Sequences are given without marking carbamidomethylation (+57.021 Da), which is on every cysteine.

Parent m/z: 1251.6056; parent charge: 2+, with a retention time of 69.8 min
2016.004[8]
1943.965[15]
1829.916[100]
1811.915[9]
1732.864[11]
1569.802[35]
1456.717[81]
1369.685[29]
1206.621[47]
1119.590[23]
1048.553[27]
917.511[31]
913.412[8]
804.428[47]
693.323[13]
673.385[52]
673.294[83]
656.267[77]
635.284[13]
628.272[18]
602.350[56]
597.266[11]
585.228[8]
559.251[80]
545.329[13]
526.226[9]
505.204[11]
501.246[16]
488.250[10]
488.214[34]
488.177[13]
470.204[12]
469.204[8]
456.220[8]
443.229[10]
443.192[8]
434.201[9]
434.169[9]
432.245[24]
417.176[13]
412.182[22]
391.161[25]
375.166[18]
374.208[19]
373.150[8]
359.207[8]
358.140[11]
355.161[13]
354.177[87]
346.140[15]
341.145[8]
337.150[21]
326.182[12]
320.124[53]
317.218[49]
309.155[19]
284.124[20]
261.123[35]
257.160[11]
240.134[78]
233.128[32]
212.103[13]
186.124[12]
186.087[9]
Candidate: FGDPAANPYLSYSAMLMAGLDGIK (0.99)
PTMs: none
Calculated monoisotopic mass: 2501.1971 Da
Precursor error: -0.2 ppm
Intensity explained: 80%
Cleavages seen: 19 of 23
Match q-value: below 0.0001
From protein: Glutamine synthetase (glnA, B6EGQ9)
Position in protein: 361-384
Species: Aliivibrio salmonicida
Peak assignments:
- int. AN, 186.09
- int. NP, 212.10
- int. PY-CO, 233.13
- int. PAA, 240.13
- int. PY, 261.12
- int. DPA, 284.12
- y3, 317.22
- b3, 320.12
- int. GDPA, 341.15
- int. PAAN, 354.18
- int. DPAA, 355.16
- int. PYL, 374.21
- int. NPY, 375.17
- b4, 417.18
- y4, 432.25
- b5-H2O, 470.20
- b5, 488.21
- int. NPYL, 488.25
- y5, 545.33
- b6, 559.25
- y6, 602.35
- b7-NH3, 656.27
- b7, 673.29
- y7, 673.39
- y8, 804.43
- y9, 917.51
- y10, 1048.55
- y11, 1119.59
- y12, 1206.62
- y13, 1369.69
- y14, 1456.72
- y15, 1569.80
- y16, 1732.86
- y17-H2O, 1811.92
- y17, 1829.92
- y18, 1943.97

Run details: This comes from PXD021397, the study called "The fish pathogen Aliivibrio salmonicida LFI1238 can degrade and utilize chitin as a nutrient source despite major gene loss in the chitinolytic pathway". Sampled organism(s): Aliivibrio salmonicida LFI1238. Sample conditions: strain: LFI1238; medium: minimal medium with 1% beta-chitin as sole carbon source; time: mid-exponential phase. The protease used was trypsin. The spectra come from Q Exactive, and fragmentation was by HCD.